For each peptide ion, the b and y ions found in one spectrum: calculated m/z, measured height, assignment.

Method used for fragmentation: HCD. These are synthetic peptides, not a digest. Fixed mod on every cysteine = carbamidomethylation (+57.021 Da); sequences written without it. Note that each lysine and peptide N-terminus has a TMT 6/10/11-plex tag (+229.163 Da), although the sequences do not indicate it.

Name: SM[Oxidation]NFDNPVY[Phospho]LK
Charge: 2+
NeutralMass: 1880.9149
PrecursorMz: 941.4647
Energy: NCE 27
mz: [317.202,376.276,464.238,489.360,578.281,579.294,725.349,732.389,840.376,928.511,954.419,1042.554,1157.581,1506.654]
h: [23,100,13,38,12,5,12,27,78,60,33,67,5,6]
label: ["b1","y1","b2","y2","b3","y7^2+","b4","y3","b5","y5","b6","y6","y7","b10"]

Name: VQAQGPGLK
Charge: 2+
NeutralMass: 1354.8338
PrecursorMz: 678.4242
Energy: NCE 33
mz: [329.239,376.276,457.297,489.360,528.334,643.434,656.393,700.456,713.414,828.514,899.551,980.573,1027.610]
h: [71,64,54,17,33,54,63,100,32,27,40,25,61]
label: ["b1","y1","b2","y2","b3","y4","b4","y5","b5","y6","y7","b8","y8"]

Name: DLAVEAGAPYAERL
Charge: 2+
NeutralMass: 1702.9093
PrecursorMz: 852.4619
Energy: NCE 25
mz: [288.203,345.197,417.246,458.281,488.283,529.318,628.387,651.346,748.399,757.429,786.915,819.436,828.466,876.457,885.488,947.495,956.525,1076.537,1175.605,1246.643,1359.727]
h: [38,100,4,64,8,88,68,5,36,63,6,12,35,32,25,41,52,35,11,12,5]
label: ["y2","b1","y3","b2","y4","b3","b4","y5","y6","b5","b13^2+","y7","b6","y8","b7","y9","b8","y10","y11","y12","y13"]

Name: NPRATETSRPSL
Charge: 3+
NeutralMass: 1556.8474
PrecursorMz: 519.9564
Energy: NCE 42
mz: [132.102,219.134,299.187,316.187,334.706,344.213,385.230,441.266,449.751,500.275,543.791,559.320,607.828,621.841,660.367,789.410,890.458,961.495,1086.574]
h: [6,11,36,34,4,100,6,6,32,26,23,15,15,2,30,17,13,13,2]
label: ["y1","y2","b3^2+","y3","b4^2+","b1","b5^2+","b2","b6^2+","b7^2+","b8^2+","y5","y11^2+","b9^2+","y6","y7","y8","y9","b8"]